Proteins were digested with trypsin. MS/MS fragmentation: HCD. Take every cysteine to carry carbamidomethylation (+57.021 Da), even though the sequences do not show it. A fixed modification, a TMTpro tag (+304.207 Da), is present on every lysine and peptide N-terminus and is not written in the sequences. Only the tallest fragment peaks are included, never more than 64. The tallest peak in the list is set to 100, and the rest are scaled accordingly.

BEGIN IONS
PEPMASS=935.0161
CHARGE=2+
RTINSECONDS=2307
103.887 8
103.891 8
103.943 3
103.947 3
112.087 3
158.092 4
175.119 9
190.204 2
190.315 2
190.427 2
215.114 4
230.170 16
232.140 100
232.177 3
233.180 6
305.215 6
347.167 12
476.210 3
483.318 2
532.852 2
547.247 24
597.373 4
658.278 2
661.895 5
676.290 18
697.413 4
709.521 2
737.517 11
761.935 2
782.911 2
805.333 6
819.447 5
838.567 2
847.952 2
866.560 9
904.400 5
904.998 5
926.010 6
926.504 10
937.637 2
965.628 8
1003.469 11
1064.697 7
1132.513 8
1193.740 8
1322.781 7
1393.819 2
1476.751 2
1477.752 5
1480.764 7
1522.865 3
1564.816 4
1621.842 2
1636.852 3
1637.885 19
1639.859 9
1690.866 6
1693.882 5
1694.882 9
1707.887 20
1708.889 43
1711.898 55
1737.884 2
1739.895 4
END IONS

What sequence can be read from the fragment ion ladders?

The 2+ precursor at m/z 935.0161 corresponds to a neutral mass of 1868.018 Da.

y fragments, read from the C-terminus, starting with one water and one proton (19.018):
y1 175.119: +156.101 = R
y2 232.140: +57.021 = G
y3 347.167: +115.027 = a mass that would fit D
y4 476.210: +129.043 = E
y5 547.247: +71.037 = A
y6 676.290: +129.043 = E
y7 805.333: +129.043 = E
y8 904.400: +99.067 = V
y9 1003.469: +99.069 = V
y10 1132.513: +129.044 = E
From the end of the y ladder to the whole peptide (MH+): 736.51 = K(+304.21) with the terminal +304.21

b ladder as read from the N-terminus, with a proton (1.007) as the base:
b1 737.517: +736.510 = K(+304.21) with the terminal +304.21
b2 866.560: +129.043 = E
b3 965.628: +99.068 = V
b4 1064.697: +99.069 = V
b5 1193.740: +129.043 = E
b6 1322.781: +129.041 = E
b7 1393.819: +71.038 = A
b8 1522.865: +129.046 = E
b9 1637.885: +115.020 = a mass that would fit D
MH+ minus water minus the last b ion: 213.13 = tentatively G + R, or N + V, order unknown

Reading, N- to C-terminus: KEVVEEAE<115.020>GR (unresolved stretches are given as masses).

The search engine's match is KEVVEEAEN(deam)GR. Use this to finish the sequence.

The gap of 115.020 is N(deam), calculated 115.027.
Its calculated mass is 1868.014 Da, and the precursor gives 1868.018.

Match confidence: secure
Peaks accounted for:
112.087	immonium R-NH3
158.092	y1-NH3
175.119	y1
215.114	y2-NH3
232.140	y2
305.215	whole tag
347.167	y3
476.210	y4
547.247	y5
597.373	b5²⁺
658.278	y6-H2O
661.895	b6²⁺
676.290	y6
697.413	b7²⁺
709.521	a1
737.517	b1
761.935	b8²⁺
805.333	y7
819.447	b9²⁺
838.567	a2
847.952	b10²⁺
866.560	b2
904.400	y8
926.010	p-H2O²⁺
926.504	p-NH3²⁺
937.637	a3
965.628	b3
1003.469	y9
1064.697	b4
1132.513	y10
1193.740	b5
1322.781	b6
1393.819	b7
1522.865	b8
1637.885	b9